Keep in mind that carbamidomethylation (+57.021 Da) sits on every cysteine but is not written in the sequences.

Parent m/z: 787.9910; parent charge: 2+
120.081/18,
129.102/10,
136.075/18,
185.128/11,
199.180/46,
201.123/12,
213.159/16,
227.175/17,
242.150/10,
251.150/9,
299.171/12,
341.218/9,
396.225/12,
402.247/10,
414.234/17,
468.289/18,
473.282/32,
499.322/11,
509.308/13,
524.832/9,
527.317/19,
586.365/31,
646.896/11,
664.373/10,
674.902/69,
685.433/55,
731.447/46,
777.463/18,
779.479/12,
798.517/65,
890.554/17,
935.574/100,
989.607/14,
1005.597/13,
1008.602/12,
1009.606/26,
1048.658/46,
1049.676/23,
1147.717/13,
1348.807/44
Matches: {"ILGGSVLHLVLALRGG": "99%"}
Modifications: none | Bond coverage: 11 of 15 | Species: Homo sapiens
Fragment ions: 935.574 is y9, 674.902 is y14^2, 798.517 is y8, 685.433 is y7, 731.447 is y15^2, 1048.658 is y10, 199.180 is a2, 1348.807 is y14, 473.282 is y5, 586.365 is y6, 527.317 is b6, 468.289 is y9^2, 777.463 is b8, 890.554 is b9, 227.175 is b2, 213.159 is int. VL, 989.607 is b10, 1147.717 is y11, 509.308 is b6-H2O, 779.479 is precursor-NH3^2, 499.322 is a6, 185.128 is int. LA, 402.247 is y4, 251.150 is int. LH, 524.832 is y10^2, 341.218 is b4

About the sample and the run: In terms of species, the sample is from Homo sapiens. Fragmentation was carried out by HCD.